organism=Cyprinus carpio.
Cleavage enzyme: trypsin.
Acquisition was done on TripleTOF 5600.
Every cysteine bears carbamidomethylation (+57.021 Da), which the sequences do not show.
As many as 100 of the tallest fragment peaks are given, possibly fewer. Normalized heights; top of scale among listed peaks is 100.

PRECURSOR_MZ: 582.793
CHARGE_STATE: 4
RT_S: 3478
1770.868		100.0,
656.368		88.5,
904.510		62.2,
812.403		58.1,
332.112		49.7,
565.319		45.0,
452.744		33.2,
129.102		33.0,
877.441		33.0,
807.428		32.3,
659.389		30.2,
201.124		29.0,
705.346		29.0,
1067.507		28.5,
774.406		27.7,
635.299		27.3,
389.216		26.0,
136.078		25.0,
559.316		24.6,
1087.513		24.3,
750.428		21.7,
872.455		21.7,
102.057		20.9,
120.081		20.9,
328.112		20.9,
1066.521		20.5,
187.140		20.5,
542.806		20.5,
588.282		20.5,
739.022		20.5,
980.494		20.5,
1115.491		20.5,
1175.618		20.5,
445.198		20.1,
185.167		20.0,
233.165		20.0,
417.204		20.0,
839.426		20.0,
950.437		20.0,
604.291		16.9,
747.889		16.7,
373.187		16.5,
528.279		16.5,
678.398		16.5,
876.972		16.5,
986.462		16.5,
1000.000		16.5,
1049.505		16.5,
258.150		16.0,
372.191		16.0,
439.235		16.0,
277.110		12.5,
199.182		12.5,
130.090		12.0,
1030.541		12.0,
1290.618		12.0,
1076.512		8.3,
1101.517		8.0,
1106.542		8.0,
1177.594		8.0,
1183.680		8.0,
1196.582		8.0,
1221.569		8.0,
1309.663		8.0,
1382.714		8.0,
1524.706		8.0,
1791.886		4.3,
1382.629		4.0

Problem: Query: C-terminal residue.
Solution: It is lysine (K).

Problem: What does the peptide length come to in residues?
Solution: 21 residues in total.

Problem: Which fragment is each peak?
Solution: 389.216 = y4, 559.316 = y6 +GL, 656.368 = y7 +P, 872.455 = y9 +SE, 747.889 = y14^2+, 812.403 = y15^2+ +E, 1770.868 = y16 +F, 1000.000 = y18^2+ +DI, 739.022 = y20^3+ +TD, 445.198 = b4, 705.346 = b6 +IF, 1076.512 = b9 +EEI, 129.102 = y1-H2O, 201.124 = y2-NH3, 372.191 = y4-NH3, 877.441 = y16-NH3^2+, 528.279 = internal EEIR, 120.081 = immonium F

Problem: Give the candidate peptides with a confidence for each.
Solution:
- LTDDIFEEIRHSSEPGLNGAK, probability 0.99

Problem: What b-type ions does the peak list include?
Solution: b4, b6 and b9.